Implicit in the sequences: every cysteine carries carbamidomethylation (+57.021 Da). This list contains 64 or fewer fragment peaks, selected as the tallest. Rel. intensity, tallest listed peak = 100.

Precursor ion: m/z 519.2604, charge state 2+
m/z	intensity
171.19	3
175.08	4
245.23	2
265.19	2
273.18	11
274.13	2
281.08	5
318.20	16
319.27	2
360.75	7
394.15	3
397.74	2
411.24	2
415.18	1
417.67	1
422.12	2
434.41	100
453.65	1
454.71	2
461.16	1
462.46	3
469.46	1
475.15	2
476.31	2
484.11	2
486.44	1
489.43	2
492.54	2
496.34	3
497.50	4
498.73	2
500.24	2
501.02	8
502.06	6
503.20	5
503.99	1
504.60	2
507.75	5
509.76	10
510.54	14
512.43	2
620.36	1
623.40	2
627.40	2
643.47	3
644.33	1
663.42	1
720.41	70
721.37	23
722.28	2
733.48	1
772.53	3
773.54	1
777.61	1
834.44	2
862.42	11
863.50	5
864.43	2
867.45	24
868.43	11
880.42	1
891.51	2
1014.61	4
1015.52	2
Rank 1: GIFPLGT[Phospho]PR
Chance of being right: 98%
Runners-up: none
Modified residues: phosphorylation on T7 | Molecular formula: C45H73N12O14P | Precursor error: -4.3 ppm | Share of listed intensity explained: 66% | Bond coverage: 3 of 8 | Order taken from the database: G1-I2, P4-P8
Ions assigned:
171.19	3	b2
175.08	4	y1
245.23	2	?
265.19	2	?
273.18	11	?
274.13	2	?
281.08	5	?
318.20	16	b3
319.27	2	?
360.75	7	y6++
394.15	3	?
397.74	2	?
411.24	2	?
415.18	1	?
417.67	1	?
422.12	2	?
434.41	100	y7++
453.65	1	?
454.71	2	?
461.16	1	?
462.46	3	?
469.46	1	?
475.15	2	?
476.31	2	?
484.11	2	?
486.44	1	?
489.43	2	?
492.54	2	?
496.34	3	?
497.50	4	?
498.73	2	?
500.24	2	?
501.02	8	?
502.06	6	?
503.20	5	?
503.99	1	?
504.60	2	?
507.75	5	?
509.76	10	?
510.54	14	p-H2O++
512.43	2	?
620.36	1	?
623.40	2	?
627.40	2	?
643.47	3	?
644.33	1	?
663.42	1	?
720.41	70	y6
721.37	23	y6 isotope
722.28	2	?
733.48	1	?
772.53	3	?
773.54	1	?
777.61	1	?
834.44	2	?
862.42	11	?
863.50	5	b8
864.43	2	b8 isotope
867.45	24	y7
868.43	11	y7 isotope
880.42	1	?
891.51	2	?
1014.61	4	?
1015.52	2	?

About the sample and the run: Sample from Mus musculus. Sample conditions: strain: JAWS II; extract: TiO2 phosphopeptide enrichment. Which instrument? LTQ Orbitrap Elite. The fragment scans are low resolution (about ±0.5 m/z).